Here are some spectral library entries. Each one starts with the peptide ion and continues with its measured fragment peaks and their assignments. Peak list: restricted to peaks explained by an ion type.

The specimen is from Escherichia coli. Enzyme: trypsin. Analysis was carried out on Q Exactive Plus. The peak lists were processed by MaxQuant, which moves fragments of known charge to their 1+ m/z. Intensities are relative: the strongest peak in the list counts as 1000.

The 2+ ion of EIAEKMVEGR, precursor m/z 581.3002
* 102.055 33 <a1>
* 158.093 12 <y1-17>
* 173.092 12 <internal-AE-28>
* 175.119 48 <y1>
* 201.087 73 <internal-AE>
* 215.139 423 <a2>
* 225.123 39 <b2-18>
* 232.140 195 <y2>
* 243.134 151 <b2>
* 296.160 67 <b3-18>
* 314.172 64 <b3>
* 361.183 66 <y3>
* 415.714 24 <y7-18^2>
* 424.721 43 <y7^2>
* 443.213 22 <b4>
* 573.286 34 <y5-18>
* 591.292 388 <y5>
* 684.340 30 <b6-18>
* 702.353 26 <b6>
* 719.386 412 <y6>
* 848.430 212 <y7>
* 902.442 28 <y8-17>
* 902.469 67 <a8>
* 919.469 1000 <y8>
* 930.460 20 <b8>
* 1032.547 150 <y9>
Match confidence: very high, 99%

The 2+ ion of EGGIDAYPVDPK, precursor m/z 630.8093
* 102.055 30 <a1>
* 129.102 118 <y1-18>
* 136.076 41 <imm Y>
* 143.118 261 <internal-GI-28>
* 147.113 47 <y1>
* 159.076 20 <a2>
* 169.061 130 <b2-18>
* 171.113 14 <internal-GI>
* 187.071 44 <b2>
* 226.154 40 <y2-18>
* 244.093 202 <b3>
* 244.165 880 <y2>
* 286.140 42 <internal-GID>
* 312.153 356 <internal-PVD>
* 329.182 174 <a4>
* 339.167 189 <b4-18>
* 343.161 21 <internal-GGID>
* 357.176 86 <b4>
* 359.192 125 <y3>
* 454.193 427 <b5-18>
* 475.219 99 <internal-YPVD>
* 525.230 189 <b6-18>
* 555.313 1000 <y5>
* 718.376 357 <y6>
* 789.412 321 <y7>
* 904.439 761 <y8>
Match confidence: very high, 99%

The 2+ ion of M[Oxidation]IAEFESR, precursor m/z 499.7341
* 120.080 27 <imm F>
* 175.118 147 <y1>
* 197.127 23 <b2-64>
* 233.131 632 <a2>
* 261.127 118 <b2>
* 262.151 155 <y2>
* 332.162 98 <b3>
* 391.189 40 <y3>
* 538.263 178 <y4>
* 667.302 224 <y5>
* 738.340 1000 <y6>
* 851.419 33 <y7>
Match confidence: very high, 99%